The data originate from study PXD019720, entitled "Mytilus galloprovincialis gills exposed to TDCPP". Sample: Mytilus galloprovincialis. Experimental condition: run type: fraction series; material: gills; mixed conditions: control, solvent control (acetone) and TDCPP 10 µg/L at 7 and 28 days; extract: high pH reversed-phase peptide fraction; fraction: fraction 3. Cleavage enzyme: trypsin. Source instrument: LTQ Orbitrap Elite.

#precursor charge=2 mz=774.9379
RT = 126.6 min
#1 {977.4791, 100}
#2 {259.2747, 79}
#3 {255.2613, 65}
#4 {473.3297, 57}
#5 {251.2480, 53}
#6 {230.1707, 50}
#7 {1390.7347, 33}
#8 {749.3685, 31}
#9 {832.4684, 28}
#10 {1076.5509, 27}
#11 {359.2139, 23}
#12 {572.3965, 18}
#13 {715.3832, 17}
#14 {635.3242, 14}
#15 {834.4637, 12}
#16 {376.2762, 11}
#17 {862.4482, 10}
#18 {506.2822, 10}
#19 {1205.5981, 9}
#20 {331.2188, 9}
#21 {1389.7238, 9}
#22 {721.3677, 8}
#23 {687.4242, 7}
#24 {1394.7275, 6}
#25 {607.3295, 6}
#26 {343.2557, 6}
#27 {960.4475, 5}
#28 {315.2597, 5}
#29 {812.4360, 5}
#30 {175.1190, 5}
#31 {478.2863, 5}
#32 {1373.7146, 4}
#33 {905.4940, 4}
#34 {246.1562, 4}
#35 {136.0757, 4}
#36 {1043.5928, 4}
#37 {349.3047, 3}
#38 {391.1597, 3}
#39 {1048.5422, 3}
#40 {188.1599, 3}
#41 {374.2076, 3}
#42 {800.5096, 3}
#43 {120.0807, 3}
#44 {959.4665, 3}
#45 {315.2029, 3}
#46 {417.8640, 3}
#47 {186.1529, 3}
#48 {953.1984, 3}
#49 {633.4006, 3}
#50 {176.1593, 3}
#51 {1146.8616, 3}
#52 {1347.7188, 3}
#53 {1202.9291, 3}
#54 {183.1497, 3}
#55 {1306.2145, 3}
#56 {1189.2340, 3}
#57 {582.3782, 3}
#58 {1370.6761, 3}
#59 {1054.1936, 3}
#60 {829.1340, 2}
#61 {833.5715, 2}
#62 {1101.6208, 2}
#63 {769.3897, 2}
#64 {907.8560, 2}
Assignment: [+229.1629]-EFENIDVPK[+229.1629] (99%)
Modifications: a TMT 6/10/11-plex tag on the N-terminus and a TMT 6/10/11-plex tag on K9
Elemental formula: C65[13C]8H115N13[15N]2O21
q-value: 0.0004
Species: Mytilus galloprovincialis
Observed mass: 1547.861 Da
Fragment assignments:
376.28	y1
473.33	y2
572.40	y3
687.42	y4
800.51	y5
1043.59	y7
359.21	b1
506.28	b2
635.32	b3
749.37	b4
862.45	b5
977.48	b6
1076.55	b7
959.47	b6-H2O
960.45	b6-NH3
331.22	a1
478.29	a2
607.33	a3
721.37	a4
391.16	FEN internal
120.08	imm. F
230.17	tag ion